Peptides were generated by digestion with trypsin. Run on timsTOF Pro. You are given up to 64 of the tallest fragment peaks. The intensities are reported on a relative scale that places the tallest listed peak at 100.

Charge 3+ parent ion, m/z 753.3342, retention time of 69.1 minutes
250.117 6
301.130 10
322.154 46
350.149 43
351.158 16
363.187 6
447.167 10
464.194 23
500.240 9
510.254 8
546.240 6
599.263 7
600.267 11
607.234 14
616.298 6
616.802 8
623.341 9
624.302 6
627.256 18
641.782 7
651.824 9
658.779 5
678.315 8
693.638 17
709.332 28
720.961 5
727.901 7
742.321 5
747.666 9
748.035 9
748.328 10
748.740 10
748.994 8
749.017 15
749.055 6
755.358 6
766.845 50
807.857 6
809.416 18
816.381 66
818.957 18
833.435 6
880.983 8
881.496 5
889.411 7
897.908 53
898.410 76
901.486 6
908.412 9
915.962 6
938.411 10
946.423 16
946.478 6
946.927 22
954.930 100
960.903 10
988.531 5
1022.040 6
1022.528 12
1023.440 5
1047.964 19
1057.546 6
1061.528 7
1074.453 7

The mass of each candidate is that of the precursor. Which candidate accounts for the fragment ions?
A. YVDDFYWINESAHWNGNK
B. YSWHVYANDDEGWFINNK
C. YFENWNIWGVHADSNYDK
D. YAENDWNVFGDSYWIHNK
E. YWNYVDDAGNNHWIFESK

E

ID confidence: confident, 99%
Peak labels:
| m/z | ion |
|---|---|
| 363.187 | y3 +ESK |
| 510.254 | y4 +F |
| 623.341 | y5 +I |
| 809.416 | y6 +W |
| 946.478 | y7 +H |
| 616.298 | y10^2 +GNN |
| 651.824 | y11^2 +A |
| 709.332 | y12^2 +D |
| 766.845 | y13^2 +D |
| 816.381 | y14^2 +V |
| 897.908 | y15^2 +Y |
| 954.930 | y16^2 +N |
| 1047.964 | y17^2 +W |
| 350.149 | b2 +YW |
| 464.194 | b3 +N |
| 627.256 | b4 +Y |
| 807.857 | y14-17^2 |
| 946.423 | y16-17^2 |
| 447.167 | b3-17 |
| 322.154 | a2 |
| 599.263 | a4 |
| 747.666 | precursor-17^3 |
| 301.130 | int. WN |
| 616.802 | y10^2 M+1 |
| 898.410 | y15^2 M+1 |
| 946.927 | y16-17^2 M+1 |